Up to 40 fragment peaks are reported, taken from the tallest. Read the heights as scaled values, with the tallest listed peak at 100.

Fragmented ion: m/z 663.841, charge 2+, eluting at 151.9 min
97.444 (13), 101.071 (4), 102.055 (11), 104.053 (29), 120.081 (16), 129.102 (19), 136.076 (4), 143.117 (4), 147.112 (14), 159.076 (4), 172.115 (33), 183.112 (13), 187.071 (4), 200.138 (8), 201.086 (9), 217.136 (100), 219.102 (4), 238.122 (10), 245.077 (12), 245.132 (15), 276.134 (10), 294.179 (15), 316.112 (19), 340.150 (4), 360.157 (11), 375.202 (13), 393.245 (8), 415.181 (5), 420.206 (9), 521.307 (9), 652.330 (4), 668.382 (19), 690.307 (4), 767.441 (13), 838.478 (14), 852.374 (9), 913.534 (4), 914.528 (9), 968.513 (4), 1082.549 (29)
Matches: {"MLDEAVFQVFK": 0.99}
Calculated monoisotopic mass: 1325.6690 Da; Explained intensity: 73%; Bonds covered: 9 of 10; Species: Mus musculus
Peak annotations:
147.112 y_1 +K
294.179 y_2 +F
393.245 y_3 +V
521.307 y_4 +Q
668.382 y_5 +F
767.441 y_6 +V
838.478 y_7 +A
1082.549 y_9 +DE
245.132 b_2 +ML
360.157 b_3 +D
129.102 y_1-H2O
217.136 a_2
201.086 int(EA)
245.077 int(DE)
276.134 int(FQ)
316.112 int(DEA)
375.202 int(VFQ)
415.181 int(DEAV)
101.071 imm(Q)
102.055 imm(E)
104.053 imm(M)
120.081 imm(F)

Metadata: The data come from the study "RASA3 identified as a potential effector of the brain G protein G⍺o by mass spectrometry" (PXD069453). The sample analysed here came from Mus musculus. Sample conditions: material: whole brain lysate immunoprecipitate; treatment: anti-Gαo IP, GDP; dose: 100 µM nucleotide; extract: gel plug in-gel tryptic digest. Digested with trypsin. MS2 spectra: HCD, acquired on Q Exactive Plus.